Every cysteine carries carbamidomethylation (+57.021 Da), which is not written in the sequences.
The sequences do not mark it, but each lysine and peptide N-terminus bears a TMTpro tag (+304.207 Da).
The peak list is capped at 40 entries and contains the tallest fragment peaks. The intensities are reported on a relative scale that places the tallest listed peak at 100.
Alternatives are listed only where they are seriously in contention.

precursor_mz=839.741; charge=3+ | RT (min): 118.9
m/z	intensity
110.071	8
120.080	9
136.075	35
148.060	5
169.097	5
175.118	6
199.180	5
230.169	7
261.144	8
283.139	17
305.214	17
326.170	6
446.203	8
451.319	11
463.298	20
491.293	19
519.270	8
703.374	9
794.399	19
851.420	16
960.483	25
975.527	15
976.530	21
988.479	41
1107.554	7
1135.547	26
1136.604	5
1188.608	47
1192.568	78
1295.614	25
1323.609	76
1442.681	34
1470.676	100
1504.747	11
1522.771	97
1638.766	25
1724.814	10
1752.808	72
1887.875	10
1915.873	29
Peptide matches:
- GYGPDGHFGMFPANYVELIE (confidence 99%)
Mods: only the fixed ones | Molecular formula: C111[13C]7H166N24[15N]2O33S | Calculated monoisotopic mass: 2516.2007 Da | Explained intensity: 71% | Backbone bonds with an ion: 12 of 19 | Protein's organism: Mus musculus | Order not shown by the fragments: G1-D5, P12-A13, V16-L18
Explained peaks:
110.071	8	Imm-H
120.080	9	Imm-F
136.075	35	Imm-Y
148.060	5	y1
169.097	5	int(PA)
175.118	6	unknown
199.180	5	unknown
230.169	7	unknown
261.144	8	y2
283.139	17	int(PAN)
305.214	17	whole tag
326.170	6	unknown
446.203	8	int(PANY)
451.319	11	unknown
463.298	20	unknown
491.293	19	unknown
519.270	8	unknown
703.374	9	unknown
794.399	19	b5
851.420	16	b6
960.483	25	a7
975.527	15	unknown
976.530	21	unknown
988.479	41	b7
1107.554	7	a8
1135.547	26	b8
1136.604	5	unknown
1188.608	47	unknown
1192.568	78	b9
1295.614	25	a10
1323.609	76	b10
1442.681	34	a11
1470.676	100	b11
1504.747	11	unknown
1522.771	97	unknown
1638.766	25	b13
1724.814	10	a14
1752.808	72	b14
1887.875	10	a15
1915.873	29	b15

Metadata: Origin (species): Mus musculus. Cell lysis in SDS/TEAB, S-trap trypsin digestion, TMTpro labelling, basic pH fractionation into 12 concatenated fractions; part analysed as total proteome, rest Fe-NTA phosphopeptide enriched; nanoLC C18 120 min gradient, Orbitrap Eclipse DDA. The peptides result from digestion with trypsin.